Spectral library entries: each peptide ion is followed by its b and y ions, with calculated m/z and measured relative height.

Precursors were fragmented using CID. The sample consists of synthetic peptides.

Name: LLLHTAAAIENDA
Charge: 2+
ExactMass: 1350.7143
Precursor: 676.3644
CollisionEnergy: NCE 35
x: [205.082, 227.175, 319.125, 325.205, 340.259, 396.242, 448.167, 452.784, 477.318, 506.738, 517.306, 561.251, 563.280, 574.327, 578.366, 631.841, 632.289, 649.403, 703.326, 720.440, 774.363, 791.477, 875.411, 904.561, 1012.469, 1033.604, 1125.553, 1147.647, 1238.638]
I: [0.020, 0.010, 0.062, 0.005, 0.004, 0.006, 0.319, 0.022, 0.014, 0.003, 0.076, 0.196, 0.029, 0.130, 0.020, 0.512, 0.362, 0.098, 0.045, 0.157, 0.021, 0.365, 0.014, 1.000, 0.013, 0.212, 0.040, 0.036, 0.002]
label: ["y2", "b2", "y3", "b6++", "b3", "b8++", "y4", "b9++", "b4", "y10++", "b10++", "y5", "y11++", "b11++", "b5", "b12++", "y6", "b6", "y7", "b7", "y8", "b8", "y9", "b9", "y10", "b10", "y11", "b11", "y12"]

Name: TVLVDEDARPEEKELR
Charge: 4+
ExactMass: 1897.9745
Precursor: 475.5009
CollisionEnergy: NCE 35
x: [175.119, 201.123, 209.126, 268.480, 273.174, 288.203, 314.207, 337.695, 376.544, 402.217, 413.276, 417.246, 450.743, 457.900, 496.243, 500.259, 528.303, 528.793, 537.934, 545.341, 548.785, 575.628, 599.983, 613.307, 621.826, 657.345, 674.383, 677.828, 686.347, 741.875, 743.860, 772.372, 793.394, 803.426, 843.409, 849.936, 900.479, 999.511, 1354.649]
I: [0.007, 1.000, 0.001, 0.003, 0.011, 0.048, 0.119, 0.206, 0.584, 0.001, 0.038, 0.015, 0.085, 0.156, 0.364, 0.007, 0.025, 0.025, 0.009, 0.005, 0.004, 0.003, 0.189, 0.092, 0.038, 0.006, 0.004, 0.004, 0.053, 0.001, 0.584, 0.065, 0.051, 0.012, 0.002, 0.001, 0.007, 0.018, 0.001]
label: ["y1", "b2", "y3++", "y6+++", "y4++", "y2", "b3", "y5++", "y9+++", "y6++", "b4", "y3", "y7++", "y11+++", "y12+++", "b9++", "b5", "y8++", "b14+++", "y4", "b10++", "b15+++", "y15+++", "b11++", "y10++", "b6", "y5", "b12++", "y11++", "b13++", "y12++", "b7", "y13++", "y6", "b8", "y14++", "y7", "b9", "b12"]

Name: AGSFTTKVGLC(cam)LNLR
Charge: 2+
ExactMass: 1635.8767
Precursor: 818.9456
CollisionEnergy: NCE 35
x: [288.203, 347.182, 363.166, 402.246, 423.237, 425.227, 464.214, 515.330, 536.818, 561.784, 565.262, 587.342, 618.326, 637.866, 675.348, 675.361, 693.357, 711.400, 731.890, 754.916, 783.427, 788.445, 792.425, 845.466, 849.446, 944.535, 962.531, 1072.630, 1122.561, 1173.677, 1235.645, 1274.725, 1349.688, 1421.793, 1462.772, 1508.825]
I: [0.017, 0.003, 0.004, 0.039, 0.015, 0.009, 0.019, 0.068, 0.018, 0.018, 0.051, 0.052, 0.025, 0.059, 0.204, 0.204, 0.109, 0.108, 0.033, 0.200, 0.119, 0.331, 0.502, 1.000, 0.073, 0.781, 0.089, 0.263, 0.036, 0.223, 0.027, 0.079, 0.026, 0.010, 0.047, 0.018]
label: ["y2", "b7++", "b4", "y3", "y7++", "b9++", "b5", "y4", "y9++", "b11++", "b6", "y10++", "b12++", "y11++", "b13++", "y5", "b7", "y12++", "b14++", "y13++", "y14++", "y6", "b8", "y7", "b9", "y8", "b10", "y9", "b11", "y10", "b12", "y11", "b13", "y12", "b14", "y13"]

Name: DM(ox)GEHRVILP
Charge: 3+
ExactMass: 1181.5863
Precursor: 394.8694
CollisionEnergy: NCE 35
x: [116.071, 229.155, 263.070, 293.600, 299.208, 320.091, 342.239, 367.737, 371.650, 441.307, 449.134, 460.769, 477.727, 534.269, 534.287, 586.193, 597.408, 742.294, 841.362, 954.446]
I: [0.039, 0.013, 0.004, 0.001, 0.001, 0.001, 0.002, 0.011, 0.004, 0.001, 0.003, 0.017, 0.156, 1.000, 1.000, 0.001, 0.001, 0.001, 0.001, 0.001]
label: ["y1", "y2", "b2", "b5++", "y5++", "b3", "y3", "y6++", "b6++", "y4", "b4", "y8++", "b8++", "b9++", "y9++", "b5", "y5", "b6", "b7", "b8"]

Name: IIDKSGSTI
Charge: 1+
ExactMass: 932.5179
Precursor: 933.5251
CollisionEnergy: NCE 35
x: [342.202, 464.235, 470.297, 557.329, 592.330, 614.351, 701.383, 707.357, 802.430, 820.441]
I: [0.155, 0.036, 0.319, 0.463, 0.482, 0.298, 0.748, 0.881, 1.000, 0.287]
label: ["b3", "y5", "b4", "b5", "y6", "b6", "b7", "y7", "b8", "y8"]

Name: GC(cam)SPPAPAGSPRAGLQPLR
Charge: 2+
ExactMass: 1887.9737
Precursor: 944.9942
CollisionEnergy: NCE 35
x: [288.203, 385.256, 402.144, 499.197, 504.309, 513.314, 570.234, 576.336, 603.788, 626.398, 660.381, 667.287, 683.420, 695.899, 738.324, 744.426, 754.457, 792.952, 795.345, 801.396, 836.468, 857.938, 882.377, 910.558, 916.483, 979.430, 1007.611, 1094.643, 1135.531, 1151.664, 1206.568, 1222.702, 1263.590, 1319.754, 1376.674, 1390.791, 1487.844, 1504.733, 1584.897, 1601.785, 1714.869]
I: [0.009, 0.071, 0.007, 0.015, 0.025, 0.058, 0.088, 0.024, 0.022, 0.017, 0.140, 0.031, 0.108, 0.024, 0.028, 0.049, 0.190, 1.000, 0.023, 0.031, 0.216, 0.031, 0.091, 0.075, 0.039, 0.008, 0.070, 0.027, 0.137, 0.028, 0.049, 0.016, 0.019, 0.069, 0.058, 0.004, 0.045, 0.177, 0.005, 0.004, 0.146]
label: ["y2", "y3", "b4", "b5", "y9++", "y4", "b6", "y11++", "b13++", "y5", "y13++", "b7", "y6", "y14++", "b8", "y15++", "y7", "y16++", "b9", "b17++", "y17++", "b18++", "b10", "y8", "y18++", "b11", "y9", "y10", "b12", "y11", "b13", "y12", "b14", "y13", "b15", "y14", "y15", "b16", "y16", "b17", "b18"]

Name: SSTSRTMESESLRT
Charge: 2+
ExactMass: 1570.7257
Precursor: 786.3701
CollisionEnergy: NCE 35
x: [276.119, 276.167, 363.151, 376.174, 389.251, 411.204, 440.695, 476.283, 484.211, 519.252, 527.248, 548.732, 592.248, 605.298, 605.325, 620.300, 648.790, 648.814, 692.357, 699.338, 726.841, 742.854, 751.340, 821.400, 880.383, 952.440, 967.415, 1053.488, 1096.458, 1183.490, 1209.589, 1296.574, 1296.621]
I: [0.035, 0.035, 0.006, 0.010, 0.028, 0.007, 0.010, 0.378, 0.014, 0.100, 0.009, 0.010, 0.049, 0.083, 0.083, 0.050, 0.079, 0.079, 0.664, 0.065, 1.000, 0.064, 0.125, 0.149, 0.594, 0.237, 0.065, 0.433, 0.543, 0.132, 0.003, 0.127, 0.127]
label: ["b3", "y2", "b4", "b7++", "y3", "y7++", "b8++", "y4", "b9++", "b5", "y9++", "b10++", "b11++", "y10++", "y5", "b6", "b12++", "y11++", "y6", "y12++", "b13++", "y13++", "b7", "y7", "b8", "y8", "b9", "y9", "b10", "b11", "y10", "b12", "y11"]

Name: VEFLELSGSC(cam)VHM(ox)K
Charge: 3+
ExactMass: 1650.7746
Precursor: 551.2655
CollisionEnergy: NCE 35
x: [216.107, 229.118, 294.148, 345.657, 376.187, 389.173, 417.683, 431.207, 461.199, 489.271, 517.742, 530.276, 582.263, 618.313, 638.805, 679.824, 690.306, 712.339, 731.397, 753.342, 776.860, 777.338, 818.429, 834.360, 875.451, 921.392, 962.483, 1034.476, 1122.514, 1163.518, 1221.582]
I: [0.001, 0.125, 0.008, 0.002, 0.024, 0.005, 0.008, 0.006, 0.019, 0.013, 0.031, 0.024, 0.068, 0.007, 0.113, 0.004, 0.014, 1.000, 0.008, 0.006, 0.130, 0.130, 0.003, 0.025, 0.003, 0.002, 0.003, 0.001, 0.001, 0.001, 0.001]
label: ["y3++", "b2", "y2", "y5++", "b3", "y6++", "y7++", "y3", "y8++", "b4", "y9++", "y4", "y10++", "b5", "y11++", "b12++", "y5", "y12++", "b6", "b13++", "y13++", "y6", "b7", "y7", "b8", "y8", "b9", "y9", "b10", "y10", "b11"]

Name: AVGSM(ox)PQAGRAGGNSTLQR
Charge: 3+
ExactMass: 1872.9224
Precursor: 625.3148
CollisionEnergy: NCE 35
x: [228.134, 259.158, 303.178, 315.166, 359.696, 416.262, 452.236, 462.202, 486.240, 517.309, 521.759, 530.286, 550.269, 558.797, 559.254, 578.780, 594.316, 604.341, 635.802, 658.345, 679.318, 687.313, 706.871, 718.384, 729.841, 758.350, 775.406, 780.389, 786.383, 815.372, 823.905, 832.427, 850.413, 852.416, 903.464, 971.473, 1042.510, 1099.531, 1156.553, 1270.596]
I: [0.008, 0.001, 0.003, 0.009, 0.005, 0.014, 0.001, 0.065, 0.010, 0.009, 0.008, 0.009, 0.021, 0.075, 0.075, 0.005, 0.057, 0.095, 0.005, 0.010, 0.007, 0.006, 1.000, 0.005, 0.003, 0.014, 0.007, 0.114, 0.004, 0.011, 0.061, 0.015, 0.008, 0.924, 0.009, 0.001, 0.001, 0.001, 0.001, 0.001]
label: ["b3", "y4++", "y2", "b4", "y6++", "y3", "y9++", "b5", "b10++", "y4", "b11++", "y10++", "b12++", "y11++", "b6", "b13++", "y12++", "y5", "b14++", "y13++", "b15++", "b7", "y14++", "y6", "b16++", "b8", "y7", "y15++", "b17++", "b9", "y16++", "y8", "b18++", "y17++", "y9", "b10", "b11", "b12", "b13", "b14"]

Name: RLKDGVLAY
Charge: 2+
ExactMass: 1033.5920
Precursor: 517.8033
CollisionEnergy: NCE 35
x: [182.081, 253.118, 257.161, 270.192, 335.206, 366.202, 383.211, 391.748, 398.287, 427.266, 439.753, 465.271, 513.314, 522.292, 570.336, 637.319, 669.404, 765.414, 782.488, 853.525, 878.498]
I: [0.235, 0.296, 0.003, 0.147, 0.030, 0.097, 0.085, 0.335, 0.182, 1.000, 0.002, 0.007, 0.099, 0.003, 0.032, 0.009, 0.381, 0.028, 0.552, 0.142, 0.012]
label: ["y1", "y2", "b4++", "b2", "b6++", "y3", "y7++", "b7++", "b3", "b8++", "y8++", "y4", "b4", "y5", "b5", "y6", "b6", "y7", "b7", "b8", "y8"]

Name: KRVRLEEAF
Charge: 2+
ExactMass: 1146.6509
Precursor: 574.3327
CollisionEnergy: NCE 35
x: [166.086, 237.123, 270.690, 285.203, 327.232, 382.701, 384.272, 391.753, 456.275, 491.793, 495.209, 510.285, 540.373, 608.293, 653.457, 764.394, 782.500, 863.462, 911.542, 982.579, 1019.563]
I: [0.049, 0.053, 0.060, 0.056, 0.108, 0.040, 0.026, 0.643, 1.000, 0.815, 0.007, 0.524, 0.106, 0.030, 0.021, 0.044, 0.015, 0.344, 0.011, 0.013, 0.014]
label: ["y1", "y2", "b4++", "b2", "b5++", "y6++", "b3", "b6++", "b7++", "b8++", "y4", "y8++", "b4", "y5", "b5", "y6", "b6", "y7", "b7", "b8", "y8"]